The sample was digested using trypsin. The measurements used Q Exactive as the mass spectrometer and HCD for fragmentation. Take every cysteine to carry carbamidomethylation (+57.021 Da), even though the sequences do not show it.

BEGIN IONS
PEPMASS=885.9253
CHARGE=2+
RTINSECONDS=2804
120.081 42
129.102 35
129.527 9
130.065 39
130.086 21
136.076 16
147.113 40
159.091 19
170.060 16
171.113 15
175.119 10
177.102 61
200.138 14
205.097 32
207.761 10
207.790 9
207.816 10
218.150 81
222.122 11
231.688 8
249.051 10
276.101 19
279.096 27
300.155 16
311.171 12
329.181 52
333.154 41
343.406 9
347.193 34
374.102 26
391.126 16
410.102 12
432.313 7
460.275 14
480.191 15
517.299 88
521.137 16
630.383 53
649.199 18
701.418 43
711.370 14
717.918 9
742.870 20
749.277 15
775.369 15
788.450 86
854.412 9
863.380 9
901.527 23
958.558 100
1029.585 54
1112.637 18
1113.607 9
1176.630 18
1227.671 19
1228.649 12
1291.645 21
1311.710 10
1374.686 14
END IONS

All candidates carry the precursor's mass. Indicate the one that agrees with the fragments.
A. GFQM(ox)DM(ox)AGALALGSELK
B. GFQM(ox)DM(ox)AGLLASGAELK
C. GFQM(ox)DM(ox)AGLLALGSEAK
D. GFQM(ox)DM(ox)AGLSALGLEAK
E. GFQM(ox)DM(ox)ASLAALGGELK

D
b and y ions matched in the spectrum: 9 for A, 12 for B, 12 for C, 16 for D and 8 for E.

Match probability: 0.99
Interpreted peaks: {"120.081": "immonium F", "129.102": "y1-H2O", "130.086": "y1-NH3", "147.113": "y1", "171.113": "internal GL", "177.102": "a2", "200.138": "y2-H2O", "205.097": "b2", "218.150": "y2", "276.101": "internal QM(ox)", "300.155": "internal GLE", "329.181": "y3-H2O", "333.154": "b3", "347.193": "y3", "391.126": "internal QM(ox)D", "410.102": "internal M(ox)DM(ox)", "460.275": "y4", "480.191": "b4", "517.299": "y5", "630.383": "y6", "701.418": "y7", "775.369": "y15-NH3^2", "788.450": "y8", "901.527": "y9", "958.558": "y10", "1029.585": "y11", "1176.630": "y12", "1291.645": "y13", "1374.686": "y14-CH4SO"}